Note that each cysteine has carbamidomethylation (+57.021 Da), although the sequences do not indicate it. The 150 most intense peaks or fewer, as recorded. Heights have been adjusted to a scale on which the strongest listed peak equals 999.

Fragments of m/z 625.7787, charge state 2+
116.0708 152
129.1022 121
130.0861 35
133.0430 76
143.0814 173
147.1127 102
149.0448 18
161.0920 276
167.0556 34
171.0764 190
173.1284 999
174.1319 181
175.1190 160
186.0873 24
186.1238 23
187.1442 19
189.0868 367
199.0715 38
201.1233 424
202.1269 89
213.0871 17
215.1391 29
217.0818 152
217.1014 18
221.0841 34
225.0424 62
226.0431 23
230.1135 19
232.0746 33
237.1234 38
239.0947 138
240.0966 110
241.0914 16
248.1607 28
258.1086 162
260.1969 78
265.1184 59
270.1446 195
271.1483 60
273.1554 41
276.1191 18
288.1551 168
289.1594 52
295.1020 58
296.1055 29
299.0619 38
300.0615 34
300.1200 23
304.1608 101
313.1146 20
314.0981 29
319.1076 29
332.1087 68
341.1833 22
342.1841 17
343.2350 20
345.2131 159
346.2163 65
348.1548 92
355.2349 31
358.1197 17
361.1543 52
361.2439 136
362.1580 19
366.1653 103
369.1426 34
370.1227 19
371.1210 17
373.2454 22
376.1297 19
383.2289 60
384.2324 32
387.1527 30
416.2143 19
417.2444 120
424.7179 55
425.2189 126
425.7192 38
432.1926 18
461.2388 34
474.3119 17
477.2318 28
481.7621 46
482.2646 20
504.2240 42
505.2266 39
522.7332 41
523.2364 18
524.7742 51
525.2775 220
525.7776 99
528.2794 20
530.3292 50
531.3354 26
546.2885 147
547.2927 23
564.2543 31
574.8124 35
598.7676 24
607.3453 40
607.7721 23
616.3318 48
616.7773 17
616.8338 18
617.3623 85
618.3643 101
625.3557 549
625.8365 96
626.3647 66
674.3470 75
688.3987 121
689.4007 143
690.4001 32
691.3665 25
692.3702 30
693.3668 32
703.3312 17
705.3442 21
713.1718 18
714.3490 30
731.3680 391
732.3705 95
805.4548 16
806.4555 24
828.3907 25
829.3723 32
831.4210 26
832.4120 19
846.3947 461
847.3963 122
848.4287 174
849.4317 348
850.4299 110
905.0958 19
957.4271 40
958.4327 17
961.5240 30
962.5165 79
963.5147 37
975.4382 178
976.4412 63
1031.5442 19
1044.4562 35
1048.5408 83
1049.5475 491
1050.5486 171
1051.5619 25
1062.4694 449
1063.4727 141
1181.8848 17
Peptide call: STSEDGQELER
Conf.: very high, 99%
Alternative assignments: none
Formula: C48H79N15O24 | Monoisotopic mass: 1249.5422 Da | Explained intensity: 30% | Bond coverage: 9 of 10 | From protein: Elongation factor 2 (A0A0F7SHF5) | Position in protein: 253-263 | Precursor neutral mass: 1249.543 Da
Annotation: a2 (161.0920), b2-H2O (171.0764), y1 (175.1190), b2 (189.0868), b3-H2O (258.1086), b3 (276.1191), y2 (304.1608), int(SED-H2O) (314.0981), int(SED) (332.1087), b4-H2O (387.1527), y3 (417.2444), y9-H2O++ (522.7332), y9-H2O++ iso1 (523.2364), y4-H2O (528.2794), y4 (546.2885), y4 iso1 (547.2927), precursor-H2O++ (616.7773), y5 (674.3470), y6 (731.3680), y6 iso1 (732.3705), y7-H2O (828.3907), y7-NH3 (829.3723), y7 (846.3947), y7 iso1 (847.3963), y8-H2O (957.4271), y8-H2O iso1 (958.4327), y8 (975.4382), y8 iso1 (976.4412), y9-H2O (1044.4562), y9 (1062.4694), y9 iso1 (1063.4727)

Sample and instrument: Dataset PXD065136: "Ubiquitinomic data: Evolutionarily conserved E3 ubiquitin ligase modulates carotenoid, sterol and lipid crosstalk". Sample: Phaffia rhodozyma. The sample: strain: CBS 6938; genotype: wild type; material: cells; time: 12 h culture; extract: K-ε-GG ubiquitin remnant peptide enrichment. enzyme=trypsin. The instrument in this experiment was Q Exactive HF-X; ions were fragmented by HCD.